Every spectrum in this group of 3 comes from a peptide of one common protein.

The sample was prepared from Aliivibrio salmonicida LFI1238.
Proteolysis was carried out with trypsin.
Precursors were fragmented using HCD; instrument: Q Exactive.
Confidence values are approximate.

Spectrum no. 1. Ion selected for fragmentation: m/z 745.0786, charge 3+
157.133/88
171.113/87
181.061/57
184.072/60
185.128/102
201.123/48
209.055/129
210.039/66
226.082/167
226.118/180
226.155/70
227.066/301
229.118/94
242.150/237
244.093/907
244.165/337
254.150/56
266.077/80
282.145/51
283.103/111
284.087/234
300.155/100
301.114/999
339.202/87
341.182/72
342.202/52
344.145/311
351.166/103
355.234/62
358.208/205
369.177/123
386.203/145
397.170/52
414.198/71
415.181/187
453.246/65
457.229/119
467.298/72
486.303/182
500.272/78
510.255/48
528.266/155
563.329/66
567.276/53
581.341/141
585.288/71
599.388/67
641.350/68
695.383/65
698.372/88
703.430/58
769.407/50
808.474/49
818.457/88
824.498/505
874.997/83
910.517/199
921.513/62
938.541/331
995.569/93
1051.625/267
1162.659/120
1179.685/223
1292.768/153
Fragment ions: 244.165: y2 +PK; 358.208: y3 +N; 486.303: y4 +K; 599.388: y5 +I; 824.498: y7 +PQ; 938.541: y8 +N; 1051.625: y9 +L; 1179.685: y10 +Q; 1292.768: y11 +L; 703.430: y12^2 +L; 818.457: y14^2 +DD; 874.997: y15^2 +L; 910.517: y16^2 +A; 995.569: y18^2 +GI; 244.093: b2 +DQ; 301.114: b3 +G; 414.198: b4 +I; 226.155: y2-H2O; 341.182: y3-NH3; 921.513: y8-NH3; 1162.659: y10-NH3; 226.082: b2-H2O; 227.066: b2-NH3; 283.103: b3-H2O; 284.087: b3-NH3; 397.170: b4-NH3; 386.203: a4; 157.133: internal IA-CO; 171.113: internal GI; 185.128: internal IA; 201.123: internal LD-CO; 226.118: internal PQ; 229.118: internal LD; 242.150: internal LQ; 300.155: internal ALD; 339.202: internal PQI; 342.202: internal DLL; 344.145: internal LDD; 355.234: internal LLQ; 415.181: internal ALDD; 453.246: internal QLNP; 457.229: internal LDDL; 467.298: internal PQIK; 581.341: internal PQIKN
First choice: DQGIALDDLLQLNPQIKNPK
Confidence in the match: high

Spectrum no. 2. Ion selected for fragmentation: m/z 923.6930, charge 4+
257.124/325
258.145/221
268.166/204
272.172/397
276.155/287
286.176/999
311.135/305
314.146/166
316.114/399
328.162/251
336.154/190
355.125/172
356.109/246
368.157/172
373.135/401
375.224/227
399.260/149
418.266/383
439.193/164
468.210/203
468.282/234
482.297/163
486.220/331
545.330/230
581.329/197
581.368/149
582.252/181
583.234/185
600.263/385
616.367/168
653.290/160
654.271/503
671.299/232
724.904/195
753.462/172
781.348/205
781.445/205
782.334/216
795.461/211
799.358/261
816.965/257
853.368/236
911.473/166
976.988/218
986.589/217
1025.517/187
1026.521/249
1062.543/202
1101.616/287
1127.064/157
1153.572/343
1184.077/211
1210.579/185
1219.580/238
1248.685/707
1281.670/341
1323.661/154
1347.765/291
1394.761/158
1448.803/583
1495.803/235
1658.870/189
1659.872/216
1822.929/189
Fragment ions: 418.266: y4; 581.329: y5 +Y; 795.461: y7 +TL; 1025.517: y9 +DD; 1153.572: y10 +Q; 1281.670: y11 +K; 1394.761: y12 +L; 1495.803: y13 +T; 1658.870: y14 +Y; 911.473: y15^2 +Y; 976.988: y16^2 +M; 1026.521: y17^2 +V; 1184.077: y20^2 +DEA; 373.135: b3 +QDE; 486.220: b4 +L; 600.263: b5 +N; 671.299: b6 +A; 799.358: b7 +Q; 1210.579: y21-H2O^2; 355.125: b3-H2O; 356.109: b3-NH3; 468.210: b4-H2O; 582.252: b5-H2O; 583.234: b5-NH3; 653.290: b6-H2O; 654.271: b6-NH3; 781.348: b7-H2O; 782.334: b7-NH3; 853.368: b8-NH3; 257.124: internal QQ; 314.146: internal NAQ; 316.114: internal ADE; 328.162: internal QAQ; 1659.872: y14 13C
First choice: QDELNAQAQQQADEAVMYYTLKQDDTLYSIAK
Confidence in the match: high
Another precursor seems to contribute: TLAITVFDKELAGLVEK (2+), giving 276.155: y2; 286.176: b3; 375.224: y3; 399.260: b4; 545.330: y5; 616.367: y6; 986.589: y9; 1101.616: y10; 1248.685: y11; 1448.803: y13

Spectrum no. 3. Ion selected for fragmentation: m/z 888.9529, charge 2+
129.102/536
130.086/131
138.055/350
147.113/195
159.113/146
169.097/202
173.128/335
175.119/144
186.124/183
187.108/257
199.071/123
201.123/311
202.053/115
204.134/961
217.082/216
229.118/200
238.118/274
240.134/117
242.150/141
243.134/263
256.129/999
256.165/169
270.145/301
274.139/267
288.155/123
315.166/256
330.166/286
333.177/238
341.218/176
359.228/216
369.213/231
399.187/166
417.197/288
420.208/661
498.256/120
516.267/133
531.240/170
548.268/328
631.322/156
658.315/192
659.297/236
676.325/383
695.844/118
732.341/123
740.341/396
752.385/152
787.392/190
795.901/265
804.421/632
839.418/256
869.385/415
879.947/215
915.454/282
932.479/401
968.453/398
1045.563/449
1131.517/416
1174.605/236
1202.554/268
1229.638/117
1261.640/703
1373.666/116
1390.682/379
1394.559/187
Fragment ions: 147.113: y1 +K; 204.134: y2 +G; 333.177: y3 +E; 420.208: y4 +S; 548.268: y5 +Q; 676.325: y6 +Q; 804.421: y7 +K; 932.479: y8 +Q; 1045.563: y9 +L; 1174.605: y10 +E; 1261.640: y11 +S; 631.322: y11^2; 1390.682: y12 +E; 695.844: y12^2; 752.385: y13^2 +L; 795.901: y14^2 +S; 839.418: y15^2 +S; 187.108: b2 +VS; 274.139: b3 +S; 516.267: b5 +LE; 732.341: b7 +SE; 1229.638: b11; 787.392: b14^2 +QSE; 129.102: y1-H2O; 130.086: y1-NH3; 186.124: y2-H2O; 315.166: y3-H2O; 531.240: y5-NH3; 658.315: y6-H2O; 659.297: y6-NH3; 915.454: y8-NH3; 1373.666: y12-NH3; 169.097: b2-H2O; 256.129: b3-H2O; 369.213: b4-H2O; 498.256: b5-H2O; 159.113: a2; 879.947: prec-H2O^2; 173.128: internal SL-CO; 199.071: internal ES-H2O; 201.123: internal SL; 217.082: internal ES; 242.150: internal LQ; 243.134: internal LE; 270.145: internal SSL-H2O; 288.155: internal SSL; 330.166: internal SLE; 417.197: internal SSLE
First choice: VSSLESELQKQQSEGK
Confidence in the match: high

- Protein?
  Cell wall lytic enzyme (VSAL_I1622, B6EMC4).

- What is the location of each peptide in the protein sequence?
  VSSLESELQKQQSEGK (46-61), QDELNAQAQQQADEAVMYYTLKQDDTLYSIAK (74-105), DQGIALDDLLQLNPQIKNPK (106-125).

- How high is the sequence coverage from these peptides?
  Coverage = 68/136 residues = 50%.